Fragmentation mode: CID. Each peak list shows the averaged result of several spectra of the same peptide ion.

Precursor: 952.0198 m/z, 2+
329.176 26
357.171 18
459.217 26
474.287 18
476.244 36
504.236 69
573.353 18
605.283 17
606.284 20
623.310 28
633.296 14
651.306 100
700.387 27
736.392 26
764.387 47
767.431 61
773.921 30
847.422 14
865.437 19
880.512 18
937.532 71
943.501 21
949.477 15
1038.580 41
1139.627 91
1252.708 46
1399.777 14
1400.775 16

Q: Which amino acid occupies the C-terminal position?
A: It is lysine (K).

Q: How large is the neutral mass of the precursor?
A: Multiplying (m/z − 1.00728) by 2 gives a neutral mass of 1902.025 Da.

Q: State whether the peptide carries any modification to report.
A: Nope.

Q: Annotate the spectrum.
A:
mz,ion
474.287,y4
573.353,y5
767.431,y7
880.512,y8
937.532,y9
1038.580,y10
1139.627,y11
1252.708,y12
1399.777,y13
700.387,y13^2
773.921,y14^2
357.171,b4
504.236,b5
651.306,b6
764.387,b7
865.437,b8
633.296,b6-H2O
847.422,b8-H2O
329.176,a4
476.244,a5
623.310,a6
736.392,a7
943.501,precursor-NH3^2
1400.775,y13 isotope

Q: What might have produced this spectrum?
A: AGDLFFITTGLGHVEVVK (confident, 99%)